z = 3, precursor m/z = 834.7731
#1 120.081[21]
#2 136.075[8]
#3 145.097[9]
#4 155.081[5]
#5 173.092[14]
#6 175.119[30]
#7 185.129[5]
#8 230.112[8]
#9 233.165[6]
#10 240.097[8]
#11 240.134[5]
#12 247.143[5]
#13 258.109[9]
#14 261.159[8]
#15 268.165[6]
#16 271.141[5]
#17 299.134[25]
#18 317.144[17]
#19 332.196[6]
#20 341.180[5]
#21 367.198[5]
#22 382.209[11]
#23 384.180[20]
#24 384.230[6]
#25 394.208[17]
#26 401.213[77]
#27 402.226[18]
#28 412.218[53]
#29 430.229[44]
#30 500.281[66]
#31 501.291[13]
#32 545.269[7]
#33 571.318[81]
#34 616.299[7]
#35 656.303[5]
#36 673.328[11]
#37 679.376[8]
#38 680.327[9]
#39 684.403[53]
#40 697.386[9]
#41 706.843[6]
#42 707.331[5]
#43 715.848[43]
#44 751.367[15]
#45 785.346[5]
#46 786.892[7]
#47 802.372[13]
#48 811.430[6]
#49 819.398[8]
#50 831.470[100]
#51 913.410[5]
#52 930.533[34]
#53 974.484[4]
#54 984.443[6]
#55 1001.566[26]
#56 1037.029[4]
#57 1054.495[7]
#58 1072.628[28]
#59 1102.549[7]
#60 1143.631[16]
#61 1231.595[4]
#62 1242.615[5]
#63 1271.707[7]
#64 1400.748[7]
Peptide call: TAGSLPGLNYQEQAAAVFLAVPER
Estimated probability: 0.99
Modifications: none | Precursor mass error: +2.4 ppm | Bond coverage: 17 of 23 | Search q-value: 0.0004 | Order not fixed by the main ion series: T1-A2, P6-L8, Q13-A15, P22-E23
Fragment annotation: 120.081 = immonium F; 136.075 = immonium Y; 145.097 = a2; 155.081 = b2-H2O; 173.092 = b2; 175.119 = y1; 185.129 = LA internal; 230.112 = b3; 233.165 = FL-CO internal; 240.097 = QE-H2O internal; 247.143 = VF internal; 258.109 = QE internal; 261.159 = FL internal; 268.165 = LPG internal; 271.141 = QAA internal; 299.134 = b4-H2O; 317.144 = b4; 332.196 = FLA internal; 382.209 = PGLN internal; 401.213 = y3; 412.218 = b5-H2O; 430.229 = b5; 500.281 = y4; 501.291 = y9++; 545.269 = PGLNY internal; 571.318 = y5; 673.328 = PGLNYQ internal; 679.376 = b8-H2O; 684.403 = y6; 697.386 = b8; 811.430 = b9; 831.470 = y7; 930.533 = y8; 974.484 = b10; 1001.566 = y9; 1102.549 = b11; 1231.595 = b12; 1271.707 = y12; 1400.748 = y13

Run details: Proteolytic enzyme: trypsin. The spectra come from Q Exactive, and fragmentation was by HCD.